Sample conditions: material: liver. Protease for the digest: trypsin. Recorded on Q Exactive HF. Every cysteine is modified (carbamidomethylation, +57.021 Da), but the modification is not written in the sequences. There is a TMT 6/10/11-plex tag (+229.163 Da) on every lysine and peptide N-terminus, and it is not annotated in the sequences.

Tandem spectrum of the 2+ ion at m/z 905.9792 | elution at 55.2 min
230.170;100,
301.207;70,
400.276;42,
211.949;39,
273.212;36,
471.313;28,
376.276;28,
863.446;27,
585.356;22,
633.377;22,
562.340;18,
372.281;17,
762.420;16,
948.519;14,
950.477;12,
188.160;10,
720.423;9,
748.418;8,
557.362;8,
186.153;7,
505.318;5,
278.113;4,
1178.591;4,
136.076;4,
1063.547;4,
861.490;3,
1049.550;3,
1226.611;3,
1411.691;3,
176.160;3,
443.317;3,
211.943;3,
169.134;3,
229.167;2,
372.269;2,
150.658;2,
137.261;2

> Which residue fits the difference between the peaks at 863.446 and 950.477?
The spacing comes out at 87.031. That corresponds to serine (S), residue mass 87.032.

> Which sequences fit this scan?
AVANYDSVEAGEK
Match confidence: 0.99

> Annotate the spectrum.
136.076: Imm-Y | 230.170: cleaved tag | 273.212: a1 | 278.113: internal NY | 301.207: b1 | 372.281: a2 | 376.276: y1 | 400.276: b2 | 443.317: a3 | 471.313: b3 | 505.318: y2 | 557.362: a4 | 562.340: y3 | 585.356: b4 | 633.377: y4 | 720.423: a5 | 748.418: b5 | 762.420: y5 | 861.490: y6 | 863.446: b6 | 948.519: y7 | 950.477: b7 | 1049.550: b8 | 1063.547: y8 | 1178.591: b9 | 1226.611: y9 | 1411.691: y11

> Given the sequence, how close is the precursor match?
The theoretical m/z is 905.9830, which gives an error of -4.2 ppm.